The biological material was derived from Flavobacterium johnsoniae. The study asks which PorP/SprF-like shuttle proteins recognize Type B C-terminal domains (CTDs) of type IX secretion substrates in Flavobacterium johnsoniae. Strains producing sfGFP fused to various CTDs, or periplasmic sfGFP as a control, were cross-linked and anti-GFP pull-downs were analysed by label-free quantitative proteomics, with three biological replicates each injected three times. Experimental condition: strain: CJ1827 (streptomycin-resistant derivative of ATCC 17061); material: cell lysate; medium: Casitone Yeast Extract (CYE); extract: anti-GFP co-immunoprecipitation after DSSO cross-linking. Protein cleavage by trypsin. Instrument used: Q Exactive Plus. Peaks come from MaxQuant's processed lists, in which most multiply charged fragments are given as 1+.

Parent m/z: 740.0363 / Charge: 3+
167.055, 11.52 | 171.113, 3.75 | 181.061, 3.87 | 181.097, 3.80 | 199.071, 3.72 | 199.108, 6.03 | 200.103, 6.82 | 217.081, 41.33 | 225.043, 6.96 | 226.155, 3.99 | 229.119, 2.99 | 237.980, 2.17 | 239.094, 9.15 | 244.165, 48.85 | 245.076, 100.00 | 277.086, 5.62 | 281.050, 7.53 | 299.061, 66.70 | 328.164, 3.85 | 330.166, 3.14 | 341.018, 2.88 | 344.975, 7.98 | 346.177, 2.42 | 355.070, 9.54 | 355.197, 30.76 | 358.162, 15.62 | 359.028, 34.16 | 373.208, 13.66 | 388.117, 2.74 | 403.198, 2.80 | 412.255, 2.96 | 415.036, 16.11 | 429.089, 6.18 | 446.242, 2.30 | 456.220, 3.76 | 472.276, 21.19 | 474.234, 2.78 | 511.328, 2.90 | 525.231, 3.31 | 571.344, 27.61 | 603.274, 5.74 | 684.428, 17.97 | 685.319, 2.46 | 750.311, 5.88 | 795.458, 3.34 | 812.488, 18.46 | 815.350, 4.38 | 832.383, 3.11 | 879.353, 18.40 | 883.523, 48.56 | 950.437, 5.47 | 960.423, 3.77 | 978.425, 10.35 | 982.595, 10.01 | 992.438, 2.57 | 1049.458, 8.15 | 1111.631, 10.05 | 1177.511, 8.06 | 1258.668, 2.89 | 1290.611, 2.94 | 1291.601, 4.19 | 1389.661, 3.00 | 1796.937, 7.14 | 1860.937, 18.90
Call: DELPTFGAEM(+15.99)EVAQIVVEPK (99%)
Mods: oxidation on M10; Calculated monoisotopic mass: 2217.0875 Da; Mass error: -0.2 ppm; Protein match: Periplasmic chaperone for outer membrane proteins SurA (SAMN05444388_11337, A0A1M5U7T8); Precursor neutral mass: 2217.087 Da; Residues whose order the peaks leave open: D1-E2, P4-E9, P19-K20
Annotation:
ion	m/z
int VA	171.11
int PT-H2O	181.10
int PT	199.11
int AQ	200.10
a2	217.08
y2-H2O	226.16
int EV	229.12
y2	244.17
b2	245.08
int EM(+15.99)	277.09
int PTF-H2O	328.16
a3	330.17
int PTF	346.18
y3-H2O	355.20
b3	358.16
y3	373.21
int PTFG	403.20
int VAQI	412.26
y4	472.28
int PTFGA	474.23
y5	571.34
int PTFGAE	603.27
y6	684.43
b6-H2O	685.32
y7-NH3	795.46
y7	812.49
y8	883.52
b9	960.42
y9	982.60
y10	1111.63
y11	1258.67
y17-CH4SO	1796.94
y17	1860.94